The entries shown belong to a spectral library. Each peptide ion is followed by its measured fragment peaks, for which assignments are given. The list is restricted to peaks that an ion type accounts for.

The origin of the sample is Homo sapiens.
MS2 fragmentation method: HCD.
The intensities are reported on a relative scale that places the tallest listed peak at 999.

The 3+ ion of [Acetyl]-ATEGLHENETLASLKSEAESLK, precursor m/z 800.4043
110.0711; I=194 = imm. H,
129.1021; I=999 = y1-H2O,
130.0861; I=259 = y1-NH3,
147.1128; I=533 = y1,
197.0921; I=112 = b2-H2O,
215.1023; I=205 = b2,
242.1864; I=96 = y2-H2O,
260.1971; I=148 = y2,
270.1096; I=91 = internal TEG-H2O,
288.1193; I=193 = internal TEG,
326.1347; I=229 = b3-H2O,
344.1450; I=180 = b3,
347.2282; I=234 = y3,
401.1658; I=430 = b4,
446.2418; I=149 = y8 2+,
476.2773; I=98 = y4
Probability correct: 0.99